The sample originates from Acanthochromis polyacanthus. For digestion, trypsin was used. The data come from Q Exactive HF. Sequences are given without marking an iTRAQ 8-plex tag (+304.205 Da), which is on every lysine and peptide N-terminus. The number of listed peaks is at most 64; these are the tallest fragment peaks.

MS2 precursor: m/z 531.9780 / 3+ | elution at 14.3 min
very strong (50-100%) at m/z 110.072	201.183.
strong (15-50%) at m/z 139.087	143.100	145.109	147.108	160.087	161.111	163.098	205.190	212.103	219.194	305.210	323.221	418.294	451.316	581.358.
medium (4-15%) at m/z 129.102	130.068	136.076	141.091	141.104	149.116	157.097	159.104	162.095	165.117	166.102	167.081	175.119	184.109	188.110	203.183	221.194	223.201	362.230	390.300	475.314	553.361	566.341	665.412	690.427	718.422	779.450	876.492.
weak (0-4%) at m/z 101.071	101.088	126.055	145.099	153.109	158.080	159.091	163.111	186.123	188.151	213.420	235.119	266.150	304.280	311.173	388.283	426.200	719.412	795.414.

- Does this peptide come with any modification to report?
  No modifications to list.

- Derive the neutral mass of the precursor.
  Mass (neutral) 1592.912 Da, computed as (m/z − 1.00728) × 3.

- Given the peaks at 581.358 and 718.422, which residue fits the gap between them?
  They sit 137.064 apart, and that matches histidine (H) (residue mass 137.059).

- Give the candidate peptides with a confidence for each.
  IYHPNVDK
ID confidence: confident, 99%

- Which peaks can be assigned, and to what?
  110.072	imm H
136.076	imm Y
305.210	intact tag
390.300	a1
418.294	b1
451.316	y1
553.361	a2
566.341	y2
581.358	b2
665.412	y3
690.427	a3
718.422	b3
779.450	y4
876.492	y5

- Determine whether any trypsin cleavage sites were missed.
  Missed sites: 0.

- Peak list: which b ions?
  b1, b2 and b3.

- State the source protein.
  Ubiquitin-conjugating enzyme E2Nb (A0A3Q1FFA2), residues 75 to 82; the same sequence is also encoded elsewhere (other genes: 1).